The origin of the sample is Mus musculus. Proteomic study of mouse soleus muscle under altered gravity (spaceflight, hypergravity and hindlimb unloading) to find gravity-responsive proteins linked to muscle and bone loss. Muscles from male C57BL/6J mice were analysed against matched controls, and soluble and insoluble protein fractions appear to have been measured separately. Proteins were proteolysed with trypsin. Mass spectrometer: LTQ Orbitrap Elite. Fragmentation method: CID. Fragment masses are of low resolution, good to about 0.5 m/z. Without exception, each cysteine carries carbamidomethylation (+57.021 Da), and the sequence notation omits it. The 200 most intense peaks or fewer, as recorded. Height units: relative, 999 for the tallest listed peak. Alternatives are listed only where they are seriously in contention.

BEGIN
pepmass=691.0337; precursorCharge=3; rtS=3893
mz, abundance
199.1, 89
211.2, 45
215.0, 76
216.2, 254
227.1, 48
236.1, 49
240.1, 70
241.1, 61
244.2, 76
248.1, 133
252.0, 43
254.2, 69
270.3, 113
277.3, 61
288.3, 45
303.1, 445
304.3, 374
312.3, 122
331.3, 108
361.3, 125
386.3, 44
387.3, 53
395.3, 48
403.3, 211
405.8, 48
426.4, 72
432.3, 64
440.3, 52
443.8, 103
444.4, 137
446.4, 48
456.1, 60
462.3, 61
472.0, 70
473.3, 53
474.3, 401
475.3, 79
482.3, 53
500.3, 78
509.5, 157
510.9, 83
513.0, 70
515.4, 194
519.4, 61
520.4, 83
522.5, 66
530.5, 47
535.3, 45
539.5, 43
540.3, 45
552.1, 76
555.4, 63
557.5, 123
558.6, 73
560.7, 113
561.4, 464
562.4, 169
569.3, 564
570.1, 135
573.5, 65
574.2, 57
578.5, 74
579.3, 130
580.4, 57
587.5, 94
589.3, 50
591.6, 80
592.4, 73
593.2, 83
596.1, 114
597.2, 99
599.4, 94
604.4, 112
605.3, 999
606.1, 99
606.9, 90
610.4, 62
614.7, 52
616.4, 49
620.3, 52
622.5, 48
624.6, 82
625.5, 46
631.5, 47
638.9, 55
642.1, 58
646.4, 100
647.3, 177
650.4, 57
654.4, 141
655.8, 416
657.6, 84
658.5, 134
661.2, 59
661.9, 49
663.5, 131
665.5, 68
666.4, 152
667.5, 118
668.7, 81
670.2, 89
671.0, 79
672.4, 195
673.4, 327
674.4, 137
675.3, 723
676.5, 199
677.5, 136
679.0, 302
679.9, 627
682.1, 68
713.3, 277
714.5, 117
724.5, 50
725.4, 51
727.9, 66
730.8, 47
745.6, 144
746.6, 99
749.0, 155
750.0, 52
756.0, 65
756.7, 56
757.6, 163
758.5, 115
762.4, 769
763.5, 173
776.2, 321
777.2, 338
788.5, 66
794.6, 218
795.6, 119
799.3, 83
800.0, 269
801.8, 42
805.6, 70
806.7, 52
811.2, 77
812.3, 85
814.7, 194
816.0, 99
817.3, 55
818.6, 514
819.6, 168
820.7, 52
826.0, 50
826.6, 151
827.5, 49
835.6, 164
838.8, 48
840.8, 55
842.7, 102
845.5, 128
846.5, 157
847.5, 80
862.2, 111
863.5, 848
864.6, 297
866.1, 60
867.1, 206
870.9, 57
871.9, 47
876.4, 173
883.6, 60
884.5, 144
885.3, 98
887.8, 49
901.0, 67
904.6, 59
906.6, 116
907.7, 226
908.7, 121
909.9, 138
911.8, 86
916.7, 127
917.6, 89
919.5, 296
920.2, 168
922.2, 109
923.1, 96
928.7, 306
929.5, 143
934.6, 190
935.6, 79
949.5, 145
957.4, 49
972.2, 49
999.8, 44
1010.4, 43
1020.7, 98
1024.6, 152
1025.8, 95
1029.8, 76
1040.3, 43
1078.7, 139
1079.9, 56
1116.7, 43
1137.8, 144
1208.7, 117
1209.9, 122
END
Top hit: NTDLLRPVDLATSNSAVER (99%)
Mods: none
Calculated mass: 2070.0705 Da
Mass error: +4.2 ppm
Share of listed intensity explained: 34%
Bonds covered: 12 of 18
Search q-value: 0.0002
From protein: Ankyrin repeat and SOCS box protein 5 (Asb5, Q9D1A4)
Location: 263-281
Residues whose order the peaks leave open: N1-T2, D3-L4, L5-R6, P7-D9, E18-R19
Peak labels:
y3 +VER 403.3
y4 +A 474.3
y5 +S 561.4
y6 +N 675.3
y7 +S 762.4
y8 +T 863.5
y13++ 679.9
y15++ +LR 814.7
y17++ +DL 928.7
b2 +NT 216.2
b9 1024.6
b10++ +L 569.3
b11 +A 1208.7
b11++ 605.3
b12++ +T 655.8
b17++ 884.5
y8-H2O 845.5
b2-NH3 199.1
b5-NH3 540.3
a3 303.1
y4 isotope 475.3
y5 isotope 562.4
y6 isotope 676.5
y7 isotope 763.5
y8 isotope 864.6
b9 isotope 1025.8